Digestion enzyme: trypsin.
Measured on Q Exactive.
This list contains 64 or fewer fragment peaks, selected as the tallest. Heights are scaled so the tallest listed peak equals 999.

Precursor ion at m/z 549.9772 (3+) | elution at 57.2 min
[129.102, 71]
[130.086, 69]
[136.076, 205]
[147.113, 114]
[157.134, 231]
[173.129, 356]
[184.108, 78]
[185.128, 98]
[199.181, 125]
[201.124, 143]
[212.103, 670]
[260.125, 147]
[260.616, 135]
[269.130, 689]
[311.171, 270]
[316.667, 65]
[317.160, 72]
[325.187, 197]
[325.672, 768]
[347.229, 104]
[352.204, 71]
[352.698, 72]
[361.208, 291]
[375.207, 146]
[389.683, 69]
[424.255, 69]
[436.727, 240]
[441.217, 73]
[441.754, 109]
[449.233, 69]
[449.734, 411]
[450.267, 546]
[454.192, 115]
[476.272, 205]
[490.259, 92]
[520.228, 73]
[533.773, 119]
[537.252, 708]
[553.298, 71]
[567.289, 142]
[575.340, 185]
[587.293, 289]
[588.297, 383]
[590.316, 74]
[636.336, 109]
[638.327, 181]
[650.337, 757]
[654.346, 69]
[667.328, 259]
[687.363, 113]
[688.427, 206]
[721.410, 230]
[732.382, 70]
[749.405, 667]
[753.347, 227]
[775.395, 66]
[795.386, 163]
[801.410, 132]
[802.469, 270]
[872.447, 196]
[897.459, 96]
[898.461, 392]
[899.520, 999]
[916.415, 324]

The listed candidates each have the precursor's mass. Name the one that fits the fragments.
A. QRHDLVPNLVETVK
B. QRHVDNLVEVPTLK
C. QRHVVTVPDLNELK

Candidate A. Count of matched b and y ions: 14 for A, 1 for B and 3 for C.

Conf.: firm
Peaks accounted for: 129.102 (y1-H2O) | 130.086 (y1-NH3) | 147.113 (y1) | 173.129 (internal-TV-CO) | 184.108 (internal-PN-CO) | 201.124 (internal-TV) | 212.103 (internal-PN) | 260.125 (b4-H2O++) | 260.616 (b4-NH3++) | 269.130 (b4++) | 311.171 (internal-VPN) | 316.667 (b5-H2O++) | 317.160 (b5-NH3++) | 325.187 (internal-PNL) | 325.672 (b5++) | 347.229 (y3) | 375.207 (b6++) | 424.255 (internal-LVPN) | 441.754 (y8-NH3++) | 450.267 (y8++) | 476.272 (y4) | 520.228 (b4-NH3) | 537.252 (b4) | 553.298 (internal-PNLVE) | 575.340 (y5) | 650.337 (b5) | 654.346 (internal-PNLVET) | 688.427 (y6) | 721.410 (a6) | 732.382 (b6-NH3) | 749.405 (b6) | 802.469 (y7) | 899.520 (y8)